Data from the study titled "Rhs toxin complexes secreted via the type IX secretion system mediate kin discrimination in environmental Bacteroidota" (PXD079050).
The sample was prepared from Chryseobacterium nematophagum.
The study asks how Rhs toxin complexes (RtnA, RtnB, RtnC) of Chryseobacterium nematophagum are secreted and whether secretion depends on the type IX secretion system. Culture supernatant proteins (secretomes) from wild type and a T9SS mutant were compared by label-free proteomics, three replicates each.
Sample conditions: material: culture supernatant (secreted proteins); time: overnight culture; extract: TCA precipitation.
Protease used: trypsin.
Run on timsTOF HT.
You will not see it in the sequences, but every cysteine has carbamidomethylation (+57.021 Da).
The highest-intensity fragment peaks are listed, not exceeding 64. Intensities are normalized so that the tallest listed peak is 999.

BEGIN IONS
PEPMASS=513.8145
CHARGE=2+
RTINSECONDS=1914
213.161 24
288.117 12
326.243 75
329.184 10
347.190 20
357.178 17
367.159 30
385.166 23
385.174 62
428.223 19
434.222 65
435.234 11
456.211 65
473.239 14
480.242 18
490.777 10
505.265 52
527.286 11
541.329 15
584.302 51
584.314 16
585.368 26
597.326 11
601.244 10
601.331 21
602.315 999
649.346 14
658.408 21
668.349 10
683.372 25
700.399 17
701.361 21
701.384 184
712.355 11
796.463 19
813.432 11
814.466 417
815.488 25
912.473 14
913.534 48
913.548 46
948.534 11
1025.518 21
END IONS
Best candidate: IVLVPASQ(+0.98)AK (confident)
Mods: deamidation on Q8; Monoisotopic mass: 1025.6121 Da; Explained intensity: 82%; Bonds covered: 7 of 9; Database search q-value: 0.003; Precursor neutral mass: 1025.614 Da
Peaks accounted for:
b2 213.161
ASQ(+0.98) internal 288.117
b3 326.243
y3-H2O 329.184
y3 347.190
PASQ(+0.98) internal 385.174
y4 434.222
PASQ(+0.98)A internal 456.211
y5 505.265
y6-H2O 584.302
y6 602.315
y7-H2O 683.372
y7 701.384
y8-H2O 796.463
y8 814.466
y9 913.534